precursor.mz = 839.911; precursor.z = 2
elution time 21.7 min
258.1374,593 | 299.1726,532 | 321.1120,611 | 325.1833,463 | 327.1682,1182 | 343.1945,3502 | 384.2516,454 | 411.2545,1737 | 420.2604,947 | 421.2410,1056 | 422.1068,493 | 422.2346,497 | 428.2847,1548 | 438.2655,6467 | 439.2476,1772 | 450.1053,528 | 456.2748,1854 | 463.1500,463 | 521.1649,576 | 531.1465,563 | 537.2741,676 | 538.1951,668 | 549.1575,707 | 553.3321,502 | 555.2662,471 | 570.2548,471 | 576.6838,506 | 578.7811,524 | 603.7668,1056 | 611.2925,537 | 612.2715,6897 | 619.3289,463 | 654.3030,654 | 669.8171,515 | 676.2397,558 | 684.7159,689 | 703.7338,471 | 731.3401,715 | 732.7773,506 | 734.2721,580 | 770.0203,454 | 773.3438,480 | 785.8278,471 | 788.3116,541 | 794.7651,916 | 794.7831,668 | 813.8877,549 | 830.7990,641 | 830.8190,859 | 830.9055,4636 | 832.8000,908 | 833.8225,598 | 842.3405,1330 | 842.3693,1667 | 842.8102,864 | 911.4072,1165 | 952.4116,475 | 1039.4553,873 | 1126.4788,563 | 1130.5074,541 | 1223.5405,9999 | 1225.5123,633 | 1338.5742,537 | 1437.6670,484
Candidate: QITIPSQEQEYSQK
Confidence: high, 99%
Alternative assignments: nothing close
Modifications: none
Intensity explained: 57%
Bonds covered: 7 of 13
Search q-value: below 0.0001
Measured neutral mass: 1677.807 Da
Order taken from the database: Q1-I2, E8-Q9, E10-K14
Labelled peaks: y2-NH3+ at 258.14 | b3-H2O+ at 325.18 | b3+ at 343.19 | a4+ at 428.28 | b4-H2O+ at 438.27 | b4-NH3+ at 439.25 | b4+ at 456.27 | b5+ at 553.33 | y10-NH3++ at 603.77 | y10++ at 612.27 | y5+ at 654.30 | p-H2O++ at 830.91 | y7+ at 911.41 | y8+ at 1039.46 | y9+ at 1126.48 | y10+ at 1223.54 | y12+ at 1437.67

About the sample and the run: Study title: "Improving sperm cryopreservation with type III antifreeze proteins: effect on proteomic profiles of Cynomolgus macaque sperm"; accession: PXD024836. The sample: organism: Macaca fascicularis; material: sperm. Proteolysis: trypsin. The instrument in this experiment was timsTOF Pro.